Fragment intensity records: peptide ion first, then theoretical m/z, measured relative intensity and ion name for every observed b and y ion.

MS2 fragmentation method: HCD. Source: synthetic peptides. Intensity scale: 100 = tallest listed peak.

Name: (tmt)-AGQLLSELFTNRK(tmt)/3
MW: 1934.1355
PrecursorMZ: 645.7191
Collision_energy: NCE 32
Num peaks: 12
301.207 29 b1
376.276 29 y1
486.287 14 b3
504.314 100 y6++
599.371 29 b4
668.893 14 y9++
712.456 14 b5
725.435 14 y10++
780.441 14 b12++
817.975 57 y12++
928.530 57 b7
1041.614 14 b8

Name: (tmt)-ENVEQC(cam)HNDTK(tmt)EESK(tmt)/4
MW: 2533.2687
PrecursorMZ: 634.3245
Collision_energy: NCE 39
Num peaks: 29
359.213 8 b1
376.276 6 y1
463.308 16 y2
470.261 2 y8+++
473.256 24 b2
515.947 24 y9+++
539.829 11 y5++
563.761 8 b7++
569.291 8 y10+++
572.324 41 b3
590.353 50 y6++
592.350 11 y3
605.302 5 b11+++
611.977 3 y11+++
620.783 9 b8++
647.866 47 y7++
654.991 2 y12+++
678.296 13 b9++
688.014 2 y13+++
691.330 6 b13+++
701.367 51 b4
704.888 100 y8++
721.393 12 y4
726.028 2 y14+++
773.417 32 y9++
829.425 32 b5
853.433 15 y10++
981.983 2 y12++
989.456 18 b6

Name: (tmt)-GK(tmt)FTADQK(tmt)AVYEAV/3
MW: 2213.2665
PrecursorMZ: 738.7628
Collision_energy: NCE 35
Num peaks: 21
118.086 13 y1
189.123 15 y2
287.192 2 b1
322.728 6 b2++
396.263 6 b3++
446.786 13 b4++
481.229 2 y4
482.305 10 b5++
539.818 100 b6++
603.848 10 b7++
782.477 15 b8++
817.995 27 b9++
867.529 27 b10++
949.061 12 b11++
1008.593 2 y7
1013.582 15 b12++
1049.101 4 b13++
1078.630 10 b6
1136.651 10 y8
1251.678 2 y9
1322.715 4 y10